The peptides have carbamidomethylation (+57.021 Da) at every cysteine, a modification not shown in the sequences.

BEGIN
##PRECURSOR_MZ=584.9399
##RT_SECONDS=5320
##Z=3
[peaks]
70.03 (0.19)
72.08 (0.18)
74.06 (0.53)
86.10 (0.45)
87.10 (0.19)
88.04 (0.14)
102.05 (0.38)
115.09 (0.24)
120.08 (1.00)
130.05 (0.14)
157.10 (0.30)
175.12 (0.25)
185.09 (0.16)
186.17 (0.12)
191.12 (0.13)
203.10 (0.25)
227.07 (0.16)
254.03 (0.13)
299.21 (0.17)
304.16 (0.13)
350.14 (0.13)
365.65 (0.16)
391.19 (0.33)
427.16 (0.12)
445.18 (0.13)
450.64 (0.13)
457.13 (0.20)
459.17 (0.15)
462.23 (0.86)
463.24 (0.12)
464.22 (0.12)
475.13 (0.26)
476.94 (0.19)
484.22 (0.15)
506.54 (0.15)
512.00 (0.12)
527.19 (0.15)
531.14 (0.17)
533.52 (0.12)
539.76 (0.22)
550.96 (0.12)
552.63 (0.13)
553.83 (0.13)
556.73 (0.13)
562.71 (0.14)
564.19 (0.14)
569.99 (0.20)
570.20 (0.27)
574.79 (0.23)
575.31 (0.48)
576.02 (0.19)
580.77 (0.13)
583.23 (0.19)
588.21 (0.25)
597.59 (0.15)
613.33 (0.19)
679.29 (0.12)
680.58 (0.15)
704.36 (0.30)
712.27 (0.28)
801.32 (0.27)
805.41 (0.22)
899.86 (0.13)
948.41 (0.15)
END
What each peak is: y1 +R (175.12), y2 +E (304.16), y3 +S (391.19), y4 +A (462.23), y5 +I (575.31), y6 +E (704.36), y7 +T (805.41), b4 (475.13), b5 +I (588.21), b8 +AAA (801.32), b9 +F (948.41), y11-17^2+ (574.79), b2-18 (227.07), b4-18 (457.13), b5-18 (570.20), b7-18 (712.27), a1 (102.05), imm. T (74.06), imm. L/I (86.10), imm. F (120.08)
Top hit: EDDDIAAAFTEIASER - 99%
Modifications: none | Formula: C73H113N19O31 | Source protein: Dihydrolipoamide dehydrogenase (pdhD, I3RBH1) | Species: Haloferax mediterranei | Order not fixed by the main ion series: E1-D4

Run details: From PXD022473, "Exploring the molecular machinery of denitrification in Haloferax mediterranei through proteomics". The sample was obtained from Haloferax mediterranei ATCC 33500. Experimental condition: strain: R-4 (ATCC 33500); material: membrane fraction (detergent micelles); genotype: wild type; treatment: anaerobic with 50 mM nitrate (denitrifying); time: 6 days anaerobic incubation; medium: 20% salt water with 0.5% yeast extract; extract: Triton X-100 solubilised membrane proteins; method: reversed-phase peptide LC, positive ESI QTOF, Auto MS/MS. Digested with trypsin. The fragments were produced by CID.